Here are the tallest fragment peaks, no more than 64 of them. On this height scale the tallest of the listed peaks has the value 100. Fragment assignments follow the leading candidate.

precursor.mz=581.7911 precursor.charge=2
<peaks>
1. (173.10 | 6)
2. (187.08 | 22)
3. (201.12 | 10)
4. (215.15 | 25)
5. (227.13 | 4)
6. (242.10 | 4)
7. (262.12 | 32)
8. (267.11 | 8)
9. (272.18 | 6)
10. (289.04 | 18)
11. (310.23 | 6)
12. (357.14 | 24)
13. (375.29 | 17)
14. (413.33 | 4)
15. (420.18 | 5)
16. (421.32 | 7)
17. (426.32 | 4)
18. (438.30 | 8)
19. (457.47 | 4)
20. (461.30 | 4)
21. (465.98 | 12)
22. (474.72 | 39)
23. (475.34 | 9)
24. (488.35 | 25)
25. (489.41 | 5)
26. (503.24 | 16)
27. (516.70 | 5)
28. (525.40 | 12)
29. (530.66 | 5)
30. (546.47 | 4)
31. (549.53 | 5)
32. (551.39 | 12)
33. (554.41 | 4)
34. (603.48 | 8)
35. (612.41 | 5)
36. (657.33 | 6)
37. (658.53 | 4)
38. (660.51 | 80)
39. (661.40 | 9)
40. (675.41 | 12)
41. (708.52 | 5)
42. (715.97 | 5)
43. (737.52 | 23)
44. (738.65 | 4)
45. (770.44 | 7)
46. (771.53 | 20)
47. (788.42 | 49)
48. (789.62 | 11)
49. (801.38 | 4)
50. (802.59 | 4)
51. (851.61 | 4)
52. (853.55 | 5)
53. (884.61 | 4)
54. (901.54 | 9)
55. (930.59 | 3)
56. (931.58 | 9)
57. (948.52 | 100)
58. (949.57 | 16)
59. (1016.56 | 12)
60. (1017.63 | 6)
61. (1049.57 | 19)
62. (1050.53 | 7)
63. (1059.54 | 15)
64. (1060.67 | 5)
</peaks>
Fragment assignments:
| m/z | ion |
|---|---|
| 262.12 | y2 |
| 488.35 | y4 |
| 603.48 | y5 |
| 660.51 | y6 |
| 948.52 | y8 |
| 474.72 | y8 2+ |
| 1049.57 | y9 |
| 525.40 | y9 2+ |
| 215.15 | b2 |
| 503.24 | b4 |
| 675.41 | b6 |
| 901.54 | b8 |
| 1016.56 | b9 |
| 930.59 | y8-H2O |
| 465.98 | y8-H2O 2+ |
| 357.14 | b3-H2O |
| 657.33 | b6-H2O |
| 884.61 | b8-NH3 |
| 187.08 | a2 |
| 475.34 | a4 |
| 375.29 | y3 or b3 |
| 771.53 | y7-NH3 or b7-NH3 |
| 788.42 | y7 or b7 |
| 489.41 | y4 M+1 |
| 661.40 | y6 M+1 |
| 949.57 | y8 M+1 |
| 1017.63 | b9 M+1 |
| 1050.53 | y9 M+1 |
ID: ITC[+57.0215]QGDLLDK (high, 99%)
Chemical formula: C48H83N13O18S
Theoretical neutral mass: 1161.5700 Da
Backbone bonds with an ion: 7 of 9
Precursor neutral mass: 1161.568 Da

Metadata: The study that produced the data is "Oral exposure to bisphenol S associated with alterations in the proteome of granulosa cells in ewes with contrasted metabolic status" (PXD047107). organism=Ovis aries. Conditions of this sample: strain: Ile-de-France; material: granulosa cells from preovulatory follicles; fraction: gel band 3. Digestion protease: trypsin. Instrument of acquisition: LTQ Orbitrap Velos. MS2 resolution: low (0.5 m/z tolerance).